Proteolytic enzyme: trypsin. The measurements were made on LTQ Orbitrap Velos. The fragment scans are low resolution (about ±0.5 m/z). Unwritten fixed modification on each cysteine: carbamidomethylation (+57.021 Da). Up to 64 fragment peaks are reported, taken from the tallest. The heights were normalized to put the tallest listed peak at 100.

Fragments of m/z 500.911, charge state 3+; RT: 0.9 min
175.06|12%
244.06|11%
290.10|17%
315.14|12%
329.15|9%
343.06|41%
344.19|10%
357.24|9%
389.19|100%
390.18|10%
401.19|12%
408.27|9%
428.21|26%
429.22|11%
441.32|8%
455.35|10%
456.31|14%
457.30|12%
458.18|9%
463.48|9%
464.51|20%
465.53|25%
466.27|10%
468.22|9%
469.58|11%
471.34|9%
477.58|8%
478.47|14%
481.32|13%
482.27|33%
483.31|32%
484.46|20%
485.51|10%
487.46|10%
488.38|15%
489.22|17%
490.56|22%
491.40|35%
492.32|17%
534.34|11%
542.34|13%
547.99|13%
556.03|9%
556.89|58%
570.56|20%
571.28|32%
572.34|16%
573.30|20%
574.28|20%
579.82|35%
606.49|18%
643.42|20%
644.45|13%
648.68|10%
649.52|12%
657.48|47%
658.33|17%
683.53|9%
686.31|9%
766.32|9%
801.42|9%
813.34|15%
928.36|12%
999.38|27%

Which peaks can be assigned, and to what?
175.06,y1
290.10,y2
389.19,y3
573.30,y5
579.82,y11^2
657.48,y13^2
244.06,b3
343.06,b4
571.28,b6
686.31,b7
928.36,b10
999.38,b11
556.89,b12^2
606.49,b13^2
491.40,b11-H2O^2
315.14,a4
390.18,y3+i
572.34,b6+i

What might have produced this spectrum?
1. DAGVDIDAGNALVDR	secure, 99%

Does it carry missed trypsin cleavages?
No, none.